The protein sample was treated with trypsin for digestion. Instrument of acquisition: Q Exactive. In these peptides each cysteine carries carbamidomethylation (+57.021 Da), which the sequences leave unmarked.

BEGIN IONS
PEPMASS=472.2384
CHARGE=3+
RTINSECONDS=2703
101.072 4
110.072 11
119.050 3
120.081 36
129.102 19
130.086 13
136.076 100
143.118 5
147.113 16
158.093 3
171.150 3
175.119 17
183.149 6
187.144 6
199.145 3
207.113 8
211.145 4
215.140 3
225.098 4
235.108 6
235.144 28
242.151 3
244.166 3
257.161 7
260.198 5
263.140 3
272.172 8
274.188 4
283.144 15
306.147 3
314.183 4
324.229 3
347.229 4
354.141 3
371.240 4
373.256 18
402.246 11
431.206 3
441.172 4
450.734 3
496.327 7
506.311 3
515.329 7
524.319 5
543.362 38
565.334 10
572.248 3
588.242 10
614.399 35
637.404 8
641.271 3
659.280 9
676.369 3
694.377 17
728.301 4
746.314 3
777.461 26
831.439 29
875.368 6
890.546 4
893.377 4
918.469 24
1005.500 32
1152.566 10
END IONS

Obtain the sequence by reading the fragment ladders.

The precursor has m/z 472.2384 and charge 3+, which gives a neutral mass of 1413.693 Da.

Starting from water plus a proton (19.018), the y series reads from the C-terminus:
y1 147.113: +128.095 = K
y2 260.198: +113.085 = L/I
y3 347.229: +87.031 = S
y5 565.334: +218.105 = a gap consistent with A + F
y6 694.377: +129.043 = E
y7 831.439: +137.062 = H
y8 918.469: +87.030 = S
y9 1005.500: +87.031 = S
y10 1152.566: +147.066 = F
From: last y ion; to: whole peptide (MH+); difference: 262.13 = a gap consistent with V + Y

Combined: {262.13}FSSHE{218.105}SLK. These steps give only the mass of each gap. L is written for L/I.

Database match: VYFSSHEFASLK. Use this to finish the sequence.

262.13: VY, 262.132 by calculation
218.105: FA, 218.106 by calculation
Whole peptide: calculated 1413.693 Da, measured 1413.693.

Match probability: 0.99
Peak annotations:
ion	m/z
imm H	110.072
imm F	120.081
y1-H2O+	129.102
y1-NH3+	130.086
imm Y	136.076
y1+	147.113
int(FS-CO)	207.113
int(SH)	225.098
int(FS)	235.108
a2+	235.144
y2+	260.198
b2+	263.140
int(FAS)	306.147
y3+	347.229
int(SHE)	354.141
int(SSHE)	441.172
y8-H2O++	450.734
y5+	565.334
y6-H2O+	676.369
y6+	694.377
y7+	831.439
y8+	918.469
y9+	1005.500
y10+	1152.566
Likely interfering peptide: GKQPILYAAVVVR (3+), giving y1+ 175.119, y2+ 274.188, b3+ 314.183, y3+ 373.256, b5+ 524.319, y5+ 543.362, y6+ 614.399, b6+ 637.404, y7+ 777.461, y8+ 890.546